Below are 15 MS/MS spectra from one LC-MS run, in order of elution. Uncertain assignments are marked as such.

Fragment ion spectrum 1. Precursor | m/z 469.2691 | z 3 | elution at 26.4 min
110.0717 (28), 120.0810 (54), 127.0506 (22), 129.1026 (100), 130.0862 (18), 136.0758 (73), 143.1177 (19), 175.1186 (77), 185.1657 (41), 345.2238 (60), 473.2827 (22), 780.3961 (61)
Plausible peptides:
1) RKVEIGSYQGIR (90%)
Monoisotopic mass: 1404.7837 Da
Precursor mass error: +1.2 ppm
Order taken from the database: R1-I5, G6-Y8, G10-I11
Fragment annotation: 136.0758 (immonium Y), 175.1186 (y1), 345.2238 (y3), 473.2827 (y4), 780.3961 (y7)

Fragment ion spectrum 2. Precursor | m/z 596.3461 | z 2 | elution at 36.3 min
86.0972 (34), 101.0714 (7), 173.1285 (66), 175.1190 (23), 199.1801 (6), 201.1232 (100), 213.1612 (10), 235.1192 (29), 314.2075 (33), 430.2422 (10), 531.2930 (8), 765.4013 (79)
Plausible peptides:
1) TVLLPHTPGTR (98%)
Monoisotopic mass: 1190.6772 Da
Precursor mass error: +0.4 ppm
Order taken from the database: T1-V2, P5-H6, P8-T10
Fragment annotation: 86.0972 (immonium L/I), 173.1285 (a2), 175.1190 (y1), 201.1232 (b2), 213.1612 (internal VL), 235.1192 (internal PH), 314.2075 (b3), 430.2422 (y4), 531.2930 (y5), 765.4013 (y7)

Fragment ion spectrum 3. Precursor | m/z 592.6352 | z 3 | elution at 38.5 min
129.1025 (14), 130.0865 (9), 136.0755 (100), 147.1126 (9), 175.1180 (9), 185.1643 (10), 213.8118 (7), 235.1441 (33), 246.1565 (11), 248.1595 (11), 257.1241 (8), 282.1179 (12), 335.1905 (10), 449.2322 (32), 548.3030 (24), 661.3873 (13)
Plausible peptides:
1) VYSGHLDSGAQIVNSTK (90%)
Monoisotopic mass: 1774.8850 Da
Precursor mass error: -0.7 ppm
Order taken from the database: V1-Q11
Fragment annotation: 129.1025 (y1-H2O), 130.0865 (y1-NH3), 136.0755 (immonium Y), 147.1126 (y1), 235.1441 (a2), 248.1595 (y2), 257.1241 (internal GAQ), 282.1179 (internal SGH), 335.1905 (y3), 449.2322 (y4), 548.3030 (y5), 661.3873 (y6)

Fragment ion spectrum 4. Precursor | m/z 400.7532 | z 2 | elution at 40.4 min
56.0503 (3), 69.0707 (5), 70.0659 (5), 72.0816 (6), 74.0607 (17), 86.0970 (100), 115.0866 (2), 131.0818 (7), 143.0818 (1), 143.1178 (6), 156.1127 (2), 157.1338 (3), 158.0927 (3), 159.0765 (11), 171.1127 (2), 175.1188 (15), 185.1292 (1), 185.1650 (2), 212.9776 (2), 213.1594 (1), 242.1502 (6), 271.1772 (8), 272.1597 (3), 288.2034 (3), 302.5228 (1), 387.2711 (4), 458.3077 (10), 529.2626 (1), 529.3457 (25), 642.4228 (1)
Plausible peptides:
1) TGIAAVIR (99%)
Monoisotopic mass: 799.4916 Da
Precursor mass error: +0.3 ppm
Order taken from the database: T1-G2
Fragment annotation: 72.0816 (immonium V), 74.0607 (a1), 86.0970 (immonium L/I), 115.0866 (internal AA-CO), 131.0818 (a2), 143.0818 (internal AA), 143.1178 (internal GI-CO), 157.1338 (internal IA-CO), 158.0927 (y1-NH3), 159.0765 (b2), 171.1127 (internal GI), 175.1188 (y1), 185.1292 (internal IA), 185.1650 (internal VI-CO), 213.1594 (internal VI), 242.1502 (internal GIA), 271.1772 (y2-NH3), 272.1597 (b3), 288.2034 (y2), 387.2711 (y3), 458.3077 (y4), 529.3457 (y5), 642.4228 (y6)

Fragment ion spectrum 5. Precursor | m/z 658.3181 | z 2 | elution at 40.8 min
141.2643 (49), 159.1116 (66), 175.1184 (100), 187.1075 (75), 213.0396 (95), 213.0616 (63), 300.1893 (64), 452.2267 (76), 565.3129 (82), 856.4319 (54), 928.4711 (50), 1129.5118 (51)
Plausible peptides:
1) VSSDAQYLYNR (99%)
Monoisotopic mass: 1314.6204 Da
Precursor mass error: +0.9 ppm
Order taken from the database: V1-S2, S3-A5, Q6-Y7, Y9-N10
Fragment annotation: 159.1116 (a2), 175.1184 (y1), 187.1075 (b2), 452.2267 (y3), 565.3129 (y4), 856.4319 (y6), 1129.5118 (y9)

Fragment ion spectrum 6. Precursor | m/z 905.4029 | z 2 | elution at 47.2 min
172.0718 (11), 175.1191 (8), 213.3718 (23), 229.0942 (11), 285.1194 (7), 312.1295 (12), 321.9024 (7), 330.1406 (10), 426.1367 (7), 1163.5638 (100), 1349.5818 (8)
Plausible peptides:
1) NGGTMADPGSVSYNFHR (90%)
Monoisotopic mass: 1808.7900 Da
Precursor mass error: +0.7 ppm
Order taken from the database: N1-G2, M5-D7, P8-H16
Fragment annotation: 172.0718 (b2), 175.1191 (y1), 229.0942 (b3), 312.1295 (b4-H2O), 330.1406 (b4), 1163.5638 (y10)

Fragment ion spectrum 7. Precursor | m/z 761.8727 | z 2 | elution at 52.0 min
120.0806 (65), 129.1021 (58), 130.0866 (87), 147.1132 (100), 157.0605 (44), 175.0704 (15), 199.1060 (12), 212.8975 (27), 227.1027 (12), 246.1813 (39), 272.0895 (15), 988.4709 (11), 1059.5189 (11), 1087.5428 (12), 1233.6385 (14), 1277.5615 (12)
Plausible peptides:
1) SSDPETLRDEFVK (90%)
Monoisotopic mass: 1521.7311 Da
Precursor mass error: -0.2 ppm
Order taken from the database: P4-F11
Fragment annotation: 120.0806 (immonium F), 129.1021 (y1-H2O), 130.0866 (y1-NH3), 147.1132 (y1), 157.0605 (b2-H2O), 175.0704 (b2), 199.1060 (internal PE-CO), 227.1027 (internal PE), 246.1813 (y2), 272.0895 (b3-H2O), 1233.6385 (y10), 1277.5615 (b11)

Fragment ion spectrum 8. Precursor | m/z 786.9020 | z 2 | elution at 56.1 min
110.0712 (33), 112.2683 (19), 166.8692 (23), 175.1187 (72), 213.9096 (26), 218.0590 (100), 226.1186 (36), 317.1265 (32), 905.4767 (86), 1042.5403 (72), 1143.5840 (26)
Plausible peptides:
1) GC[Carbamidomethyl]VLTHGNFVELAR (90%)
Monoisotopic mass: 1571.7878 Da
Precursor mass error: +1.0 ppm
Order taken from the database: G1-C2, G7-A13
Fragment annotation: 110.0712 (immonium H), 175.1187 (y1), 218.0590 (b2), 317.1265 (b3), 905.4767 (y8), 1042.5403 (y9), 1143.5840 (y10)

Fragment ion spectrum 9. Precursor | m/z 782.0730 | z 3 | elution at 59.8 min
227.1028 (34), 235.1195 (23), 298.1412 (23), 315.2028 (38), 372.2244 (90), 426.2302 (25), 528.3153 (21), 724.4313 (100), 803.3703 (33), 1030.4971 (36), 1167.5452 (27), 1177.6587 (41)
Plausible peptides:
1) SERPAFDLNHPEAGVPVGVGPAK (90%)
Monoisotopic mass: 2343.1971 Da
Precursor mass error: +0.0 ppm
Order taken from the database: S1-D7, L8-N9, P11-V15, P16-V17, G18-V19, P21-K23
Fragment annotation: 227.1028 (internal PE), 235.1195 (internal HP), 298.1412 (internal PEA), 315.2028 (y3), 372.2244 (y4), 528.3153 (y6), 724.4313 (y8), 803.3703 (b7), 1030.4971 (b9), 1167.5452 (b10), 1177.6587 (y13)

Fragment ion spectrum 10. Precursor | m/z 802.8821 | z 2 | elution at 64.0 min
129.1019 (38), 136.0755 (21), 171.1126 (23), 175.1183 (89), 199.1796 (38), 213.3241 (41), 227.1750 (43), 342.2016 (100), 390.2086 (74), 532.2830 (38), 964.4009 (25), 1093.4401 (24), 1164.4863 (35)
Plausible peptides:
1) ILDVAEDMADTQQR (99%)
Monoisotopic mass: 1603.7512 Da
Precursor mass error: -1.0 ppm
Order taken from the database: D7-D10, T11-Q13
Fragment annotation: 171.1126 (internal VA), 175.1183 (y1), 199.1796 (a2), 227.1750 (b2), 342.2016 (b3), 532.2830 (y4), 964.4009 (y8), 1093.4401 (y9), 1164.4863 (y10)

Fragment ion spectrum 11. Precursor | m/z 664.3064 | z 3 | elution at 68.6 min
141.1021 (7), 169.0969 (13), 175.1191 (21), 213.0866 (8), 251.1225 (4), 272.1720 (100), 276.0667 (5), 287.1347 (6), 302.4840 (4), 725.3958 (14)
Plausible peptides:
1) MFC[Carbamidomethyl]DITTPDGQPAVADPR (55%)
2) MFC[Carbamidomethyl]DLTTPDGQPAVADPR (5%)
3) something else (40%)
The sequence fits with Ile and with Leu.
Fragment annotation (best match): 141.1021 (internal PA-CO), 169.0969 (internal PA), 175.1191 (y1), 213.0866 (internal PD), 251.1225 (a2), 272.1720 (y2), 276.0667 (internal C[Carbamidomethyl]D), 725.3958 (y7)

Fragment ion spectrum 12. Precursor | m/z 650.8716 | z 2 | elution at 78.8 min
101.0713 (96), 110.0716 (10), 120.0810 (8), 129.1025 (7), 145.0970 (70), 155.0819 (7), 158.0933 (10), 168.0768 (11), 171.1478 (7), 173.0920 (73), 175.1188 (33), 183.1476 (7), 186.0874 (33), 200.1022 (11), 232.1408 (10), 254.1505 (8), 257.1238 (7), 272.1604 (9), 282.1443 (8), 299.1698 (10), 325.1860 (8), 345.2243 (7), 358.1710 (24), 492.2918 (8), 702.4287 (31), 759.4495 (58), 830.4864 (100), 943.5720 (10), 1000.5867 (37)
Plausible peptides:
1) TAQGIAGPLFLGR (99%)
Monoisotopic mass: 1299.7299 Da
Precursor mass error: -1.0 ppm
Order taken from the database: T1-A2, P8-L9
Fragment annotation: 101.0713 (immonium Q), 120.0810 (immonium F), 145.0970 (a2), 155.0819 (b2-H2O), 158.0933 (y1-NH3), 173.0920 (b2), 175.1188 (y1), 186.0874 (internal QG), 200.1022 (internal AQ), 232.1408 (y2), 257.1238 (internal AQG), 299.1698 (internal QGI), 345.2243 (y3), 358.1710 (b4), 492.2918 (y4), 702.4287 (y6), 759.4495 (y7), 830.4864 (y8), 943.5720 (y9), 1000.5867 (y10)

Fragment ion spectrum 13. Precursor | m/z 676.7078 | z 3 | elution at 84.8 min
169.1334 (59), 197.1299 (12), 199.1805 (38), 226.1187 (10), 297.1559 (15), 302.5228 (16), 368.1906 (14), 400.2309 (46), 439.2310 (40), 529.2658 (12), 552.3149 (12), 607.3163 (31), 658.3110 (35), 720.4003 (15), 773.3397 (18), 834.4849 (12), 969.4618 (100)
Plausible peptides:
1) LLPAGAAAPALLPVDEEPQR (90%)
Monoisotopic mass: 2027.1051 Da
Precursor mass error: -1.8 ppm
Order taken from the database: L1-L12, P13-V14, P18-R20
Fragment annotation: 169.1334 (internal PV-CO), 197.1299 (internal PV), 199.1805 (a2), 226.1187 (internal PQ), 297.1559 (internal PAGA), 368.1906 (internal PAGAA), 400.2309 (y3), 439.2310 (internal PAGAAA), 529.2658 (y4), 658.3110 (y5), 773.3397 (y6), 969.4618 (y8)

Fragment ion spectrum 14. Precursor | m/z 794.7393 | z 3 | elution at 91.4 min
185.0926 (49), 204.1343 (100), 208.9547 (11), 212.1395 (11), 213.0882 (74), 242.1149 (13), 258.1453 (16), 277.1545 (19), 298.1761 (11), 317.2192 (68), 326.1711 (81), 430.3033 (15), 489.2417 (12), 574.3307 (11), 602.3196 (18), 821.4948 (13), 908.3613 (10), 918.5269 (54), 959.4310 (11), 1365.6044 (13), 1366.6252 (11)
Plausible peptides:
1) VGTTFAC[Carbamidomethyl]DREEVVPDLYLLGK (90%)
Monoisotopic mass: 2381.1937 Da
Precursor mass error: +1.0 ppm
Order taken from the database: V1-T3, T4-V12, P14-Y17, G20-K21
Fragment annotation: 185.0926 (internal PD-CO), 204.1343 (y2), 213.0882 (internal PD), 258.1453 (b3), 277.1545 (internal LY), 317.2192 (y3), 326.1711 (internal PDL), 430.3033 (y4), 602.3196 (internal PDLYL), 918.5269 (y8), 1365.6044 (b12)

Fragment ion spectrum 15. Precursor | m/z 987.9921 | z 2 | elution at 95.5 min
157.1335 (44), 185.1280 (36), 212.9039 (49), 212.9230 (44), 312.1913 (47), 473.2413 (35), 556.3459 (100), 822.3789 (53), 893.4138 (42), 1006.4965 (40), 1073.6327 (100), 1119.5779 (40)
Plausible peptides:
1) AIEAGDADLILAGGVESMSR (90%)
Monoisotopic mass: 1973.9728 Da
Precursor mass error: -1.6 ppm
Order taken from the database: A1-I2, E3-L9, G13-R20
Fragment annotation: 157.1335 (a2), 185.1280 (b2), 822.3789 (y8), 893.4138 (y9), 1006.4965 (y10), 1119.5779 (y11)

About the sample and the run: In terms of species, the sample is from Microbacterium sp. LEw-1055. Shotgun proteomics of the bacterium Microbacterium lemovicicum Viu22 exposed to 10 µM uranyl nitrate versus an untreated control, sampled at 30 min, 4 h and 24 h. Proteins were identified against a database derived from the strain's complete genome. Experimental condition: strain: Viu22. Enzymatic digestion was performed using trypsin. Instrument for these spectra: Q Exactive HF.